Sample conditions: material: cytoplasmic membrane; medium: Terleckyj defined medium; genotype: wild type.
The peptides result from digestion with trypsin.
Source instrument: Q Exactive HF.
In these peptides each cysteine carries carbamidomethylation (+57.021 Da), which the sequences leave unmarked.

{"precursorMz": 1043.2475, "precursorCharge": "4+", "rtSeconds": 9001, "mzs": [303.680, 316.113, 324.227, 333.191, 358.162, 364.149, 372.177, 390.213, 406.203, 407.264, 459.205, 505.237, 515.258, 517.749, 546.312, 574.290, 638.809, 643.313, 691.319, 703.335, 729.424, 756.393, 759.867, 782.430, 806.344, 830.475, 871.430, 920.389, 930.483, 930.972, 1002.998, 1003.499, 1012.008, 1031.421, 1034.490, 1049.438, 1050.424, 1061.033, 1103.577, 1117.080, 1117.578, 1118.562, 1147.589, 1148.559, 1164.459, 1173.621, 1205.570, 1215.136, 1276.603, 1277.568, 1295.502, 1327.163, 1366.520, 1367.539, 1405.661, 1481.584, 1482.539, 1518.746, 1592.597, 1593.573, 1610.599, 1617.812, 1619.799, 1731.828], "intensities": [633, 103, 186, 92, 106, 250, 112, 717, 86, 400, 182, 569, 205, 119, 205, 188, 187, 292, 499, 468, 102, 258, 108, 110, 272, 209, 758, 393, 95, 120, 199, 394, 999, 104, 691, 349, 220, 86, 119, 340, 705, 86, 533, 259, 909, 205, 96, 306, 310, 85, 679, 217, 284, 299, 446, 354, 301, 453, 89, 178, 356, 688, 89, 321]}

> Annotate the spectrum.
316.113 internal-EDA | 324.227 internal-PII | 333.191 y2 | 358.162 internal-IED | 372.177 internal-IEE | 390.213 y3 | 459.205 internal-TIED | 505.237 y4 | 515.258 b5 | 517.749 b9(2+) | 574.290 b10(2+) | 638.809 b11(2+) | 643.313 b6 | 691.319 y5 | 703.335 b12(2+) | 756.393 b7 | 759.867 b13(2+) | 806.344 y6 | 871.430 b8 | 920.389 y7 | 930.483 b16(2+) | 1002.998 b17-H2O(2+) | 1003.499 b17-NH3(2+) | 1012.008 b17(2+) | 1031.421 y8-H2O | 1034.490 b9 | 1049.438 y8 | 1117.080 b19(2+) | 1117.578 b19(2+)+i | 1147.589 b10 | 1164.459 y9 | 1173.621 b20(2+) | 1215.136 b21-H2O(2+) | 1276.603 b11 | 1295.502 y10 | 1366.520 y11 | 1405.661 b12 | 1481.584 y12 | 1518.746 b13 | 1592.597 y13-H2O | 1593.573 y13-NH3 | 1610.599 y13 | 1617.812 b14 | 1731.828 b15

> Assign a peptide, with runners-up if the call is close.
RSAAEQIDYIEELVNKYPIITIEDAMDENDWDGWK - confident

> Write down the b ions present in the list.
b5, b6, b7, b8, b9, b10, b11, b12, b13, b14, b15, b16, b17, b19 and b20.

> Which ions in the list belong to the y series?
y2, y3, y4, y5, y6, y7, y8, y9, y10, y11, y12 and y13.